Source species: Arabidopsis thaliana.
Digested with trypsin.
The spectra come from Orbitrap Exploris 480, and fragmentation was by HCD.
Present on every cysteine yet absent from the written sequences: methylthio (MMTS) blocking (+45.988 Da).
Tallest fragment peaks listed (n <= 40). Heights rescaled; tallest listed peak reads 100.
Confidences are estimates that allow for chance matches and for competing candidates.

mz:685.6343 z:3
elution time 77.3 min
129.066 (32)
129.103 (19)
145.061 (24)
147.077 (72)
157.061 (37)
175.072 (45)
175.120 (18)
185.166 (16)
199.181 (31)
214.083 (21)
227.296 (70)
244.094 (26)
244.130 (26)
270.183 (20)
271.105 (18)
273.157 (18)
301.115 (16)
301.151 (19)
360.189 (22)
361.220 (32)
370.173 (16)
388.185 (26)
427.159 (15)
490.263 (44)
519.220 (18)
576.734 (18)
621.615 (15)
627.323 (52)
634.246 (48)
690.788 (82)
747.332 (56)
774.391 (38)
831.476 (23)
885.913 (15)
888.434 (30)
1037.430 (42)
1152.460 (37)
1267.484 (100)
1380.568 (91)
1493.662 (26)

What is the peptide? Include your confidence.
{"SSSGSGVILDDCNFHESVR": 0.99}

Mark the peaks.
175.120: y1, 361.220: y3, 490.263: y4, 627.323: y5, 774.391: y6, 888.434: y7, 1037.430: y8, 519.220: y8++, 1152.460: y9, 576.734: y9++, 1267.484: y10, 634.246: y10++, 1380.568: y11, 690.788: y11++, 1493.662: y12, 747.332: y12++, 175.072: b2, 157.061: b2-H2O, 244.094: b3-H2O, 301.115: b4-H2O, 147.077: a2, 145.061: int. SG, 244.130: int. SGV, 270.183: int. GVI, 301.151: int. GSGV

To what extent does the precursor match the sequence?
A theoretical m/z of 685.6351 puts the error at -1.1 ppm.

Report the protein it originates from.
AP-4 complex subunit mu (AP4M, Q9SB50), residues 248 to 266.

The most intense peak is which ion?
At m/z 1267.484 the ion is y10, which denotes the last 10 residues (DDCNFHESVR), charge 1+.

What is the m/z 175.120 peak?
The peak at m/z 175.120 is y1: the last residue (R), charge 1+.